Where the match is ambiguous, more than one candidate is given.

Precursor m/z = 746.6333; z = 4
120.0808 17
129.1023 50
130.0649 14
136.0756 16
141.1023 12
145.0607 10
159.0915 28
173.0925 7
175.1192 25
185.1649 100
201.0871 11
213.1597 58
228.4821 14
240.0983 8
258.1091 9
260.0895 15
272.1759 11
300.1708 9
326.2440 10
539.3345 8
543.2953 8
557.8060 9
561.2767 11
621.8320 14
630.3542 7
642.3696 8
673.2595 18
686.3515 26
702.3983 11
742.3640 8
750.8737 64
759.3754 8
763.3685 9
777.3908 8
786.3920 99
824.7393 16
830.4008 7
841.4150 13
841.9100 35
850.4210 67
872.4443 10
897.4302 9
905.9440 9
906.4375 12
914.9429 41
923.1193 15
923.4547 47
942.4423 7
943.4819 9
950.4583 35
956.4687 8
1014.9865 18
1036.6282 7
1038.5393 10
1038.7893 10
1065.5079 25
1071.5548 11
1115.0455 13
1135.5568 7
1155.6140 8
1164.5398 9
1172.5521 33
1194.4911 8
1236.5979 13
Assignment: VILWKDVTEAEQAEEQARQEEQVVR
Estimated probability: 99%
Close rivals: n/a
Theoretical neutral mass: 2982.5047 Da
Intensity explained: 67%
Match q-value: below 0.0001
Annotation:
  175.1192 y1
  630.3542 y5
  557.8060 y9^2
  621.8320 y10^2
  686.3515 y11^2
  750.8737 y12^2
  786.3920 y13^2
  850.4210 y14^2
  914.9429 y15^2
  950.4583 y16^2
  1014.9865 y17^2
  1065.5079 y18^2
  1115.0455 y19^2
  1172.5521 y20^2
  1236.5979 y21^2
  824.7393 y21^3
  213.1597 b2
  326.2440 b3
  777.3908 y13-18^2
  841.4150 y14-18^2
  841.9100 y14-17^2
  905.9440 y15-18^2
  906.4375 y15-17^2
  185.1649 a2
  173.0925 internal-EA-28
  201.0871 internal-EA
  240.0983 internal-EQ-18
  258.1091 internal-EQ
  272.1759 internal-LW-28
  300.1708 internal-LW
  543.2953 internal-LWKD
  159.0915 immonium W

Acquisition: Sample source (organism): Homo sapiens. For digestion, trypsin was used. Measured on Orbitrap Exploris 480 (HCD).